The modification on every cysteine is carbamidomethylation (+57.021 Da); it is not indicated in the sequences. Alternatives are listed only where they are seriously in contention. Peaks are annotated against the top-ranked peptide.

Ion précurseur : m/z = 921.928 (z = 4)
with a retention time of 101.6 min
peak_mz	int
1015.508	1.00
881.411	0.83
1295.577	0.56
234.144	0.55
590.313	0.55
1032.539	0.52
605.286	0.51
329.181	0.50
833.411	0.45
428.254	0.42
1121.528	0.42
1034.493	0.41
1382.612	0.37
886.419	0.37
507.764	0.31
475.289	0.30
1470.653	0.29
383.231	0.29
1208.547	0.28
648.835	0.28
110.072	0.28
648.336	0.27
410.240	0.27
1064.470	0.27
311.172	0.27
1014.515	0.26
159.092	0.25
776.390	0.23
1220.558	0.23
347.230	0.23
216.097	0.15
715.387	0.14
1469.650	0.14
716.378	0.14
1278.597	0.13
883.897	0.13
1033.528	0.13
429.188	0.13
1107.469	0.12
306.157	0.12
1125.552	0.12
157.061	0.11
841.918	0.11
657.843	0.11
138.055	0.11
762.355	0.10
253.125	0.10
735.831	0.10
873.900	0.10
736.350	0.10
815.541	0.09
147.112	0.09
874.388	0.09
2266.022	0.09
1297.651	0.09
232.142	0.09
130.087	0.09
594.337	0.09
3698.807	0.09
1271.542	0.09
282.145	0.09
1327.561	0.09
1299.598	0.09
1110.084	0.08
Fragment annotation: 110.07: imm(H), 130.09: y1-NH3, 147.11: y1, 159.09: imm(W), 216.10: b2, 234.14: y2, 282.15: int. PPS, 306.16: int. PAH, 311.17: b3-H2O, 329.18: b3, 347.23: y3, 410.24: b4-H2O, 428.25: b4, 475.29: y4, 507.76: b10-H2O²⁺, 590.31: y5, 605.29: int. PAHPMA, 648.34: b13-H2O²⁺, 648.84: b13-NH3²⁺, 715.39: b7-H2O, 716.38: b7-NH3, 776.39: y6, 833.41: y7, 841.92: b17-NH3²⁺, 1014.52: b10-H2O, 1015.51: b10-NH3, 1032.54: b10, 1034.49: y9, 1121.53: y10, 1208.55: y11, 1295.58: y12, 1382.61: y13, 1469.65: y14
Top candidate: QSLVPAHPMAPPSPSTTSSNNNSSSSSNSGWDQLSK [90%]
Modifications: none; Molecular formula: C152H238N46O59S; Calculated monoisotopic mass: 3683.6758 Da; Bonds covered: 17 of 35; Organism: Homo sapiens

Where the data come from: The sample originates from Homo sapiens. The sample: material: cultured cells; method: SILAC triplex (light, medium, heavy), Q Exactive HCD DDA; mixed cell types: embryonic stem cells, embryonic stem cell-derived MSC, bone marrow-derived MSC; extract: nuclear protein fraction; fraction: 7. Proteins were cut into peptides with trypsin. Fragmented using HCD.